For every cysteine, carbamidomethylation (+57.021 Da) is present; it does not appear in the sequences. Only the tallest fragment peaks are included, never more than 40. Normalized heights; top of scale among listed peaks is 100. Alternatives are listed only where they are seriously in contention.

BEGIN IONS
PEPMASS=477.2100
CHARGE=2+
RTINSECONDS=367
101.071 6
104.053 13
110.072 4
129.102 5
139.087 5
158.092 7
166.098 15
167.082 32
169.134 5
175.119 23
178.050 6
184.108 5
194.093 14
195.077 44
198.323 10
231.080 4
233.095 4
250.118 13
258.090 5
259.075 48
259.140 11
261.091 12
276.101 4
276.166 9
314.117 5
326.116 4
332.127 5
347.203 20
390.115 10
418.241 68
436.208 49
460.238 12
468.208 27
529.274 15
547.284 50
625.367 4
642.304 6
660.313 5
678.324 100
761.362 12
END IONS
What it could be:
1) QM(ox)MEAATR | 90%
Mods: oxidation on M2
Calculated monoisotopic mass: 952.4106 Da
Mass error: -5.4 ppm
Neutral mass: 952.405 Da
Residues the ladder does not order: Q1-M2
Fragment ions: 101.071 -> a1, 104.053 -> immonium M, 158.092 -> y1-NH3, 175.119 -> y1, 233.095 -> internal-ME-CO, 258.090 -> b2-H2O, 259.075 -> b2-NH3, 259.140 -> y2-NH3, 261.091 -> internal-ME, 276.101 -> b2, 276.166 -> y2, 314.117 -> internal-MEA-H2O, 332.127 -> internal-MEA, 347.203 -> y3, 390.115 -> b3-NH3, 418.241 -> y4, 468.208 -> parent-H2O++, 529.274 -> y5-H2O, 547.284 -> y5, 660.313 -> y6-H2O, 678.324 -> y6, 761.362 -> y7-CH4SO

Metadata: The sample was obtained from Homo sapiens. HEK293 cells lysed in guanidine hydrochloride or RIPA buffer, digested, methyl-arginine peptides immunoenriched (including monomethyl-arginine), fractionated into 14 fractions; SILAC for knockdown/inhibitor experiments; nano-UPLC on Q Exactive. Sample details: strain: HEK293; material: cells; extract: total proteome; method: SILAC labelling; fraction: 11. Protein digestion was performed with trypsin. Fragmentation by HCD.